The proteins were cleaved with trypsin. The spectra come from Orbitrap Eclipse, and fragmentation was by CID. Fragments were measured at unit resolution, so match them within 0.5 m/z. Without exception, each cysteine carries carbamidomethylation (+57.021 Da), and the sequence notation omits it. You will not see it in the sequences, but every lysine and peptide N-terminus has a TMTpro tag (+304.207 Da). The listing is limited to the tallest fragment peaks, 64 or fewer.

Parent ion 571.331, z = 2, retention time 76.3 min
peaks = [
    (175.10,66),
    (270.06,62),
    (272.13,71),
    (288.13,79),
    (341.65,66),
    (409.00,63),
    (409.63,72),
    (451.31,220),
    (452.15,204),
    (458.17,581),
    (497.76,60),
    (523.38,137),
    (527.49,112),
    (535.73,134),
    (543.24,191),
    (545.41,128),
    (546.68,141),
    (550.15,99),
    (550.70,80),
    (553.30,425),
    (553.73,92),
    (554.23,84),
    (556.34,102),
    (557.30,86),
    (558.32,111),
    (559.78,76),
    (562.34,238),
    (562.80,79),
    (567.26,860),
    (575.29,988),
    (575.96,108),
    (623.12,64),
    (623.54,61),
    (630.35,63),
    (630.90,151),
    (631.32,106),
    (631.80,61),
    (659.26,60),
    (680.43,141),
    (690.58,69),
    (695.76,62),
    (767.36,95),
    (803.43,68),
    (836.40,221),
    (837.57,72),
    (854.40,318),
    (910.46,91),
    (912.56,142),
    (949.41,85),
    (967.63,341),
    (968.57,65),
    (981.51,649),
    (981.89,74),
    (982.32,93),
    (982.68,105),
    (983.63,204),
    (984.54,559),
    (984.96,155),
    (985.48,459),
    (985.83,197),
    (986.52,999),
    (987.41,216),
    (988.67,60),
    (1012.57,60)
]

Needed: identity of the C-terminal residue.
Arginine, i.e. R.

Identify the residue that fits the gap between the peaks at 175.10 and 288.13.
A residue mass of 113.08, that of leucine or isoleucine (L/I), matches the observed gap of 113.03.

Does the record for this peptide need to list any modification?
No, nothing to report.

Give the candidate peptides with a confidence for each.
- FDLSSLR (confidence 99%)

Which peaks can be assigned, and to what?
y1 175.10, y2 288.13, y5 575.29, b2 567.26, b3 680.43, b4 767.36, b5 854.40, b6 967.63, y2-H2O 270.06, y5-NH3 558.32, b5-H2O 836.40, b6-H2O 949.41, precursor-H2O++ 562.34, b5-H2O M+1 837.57, b6 M+1 968.57

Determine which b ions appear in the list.
b2, b3, b4, b5 and b6.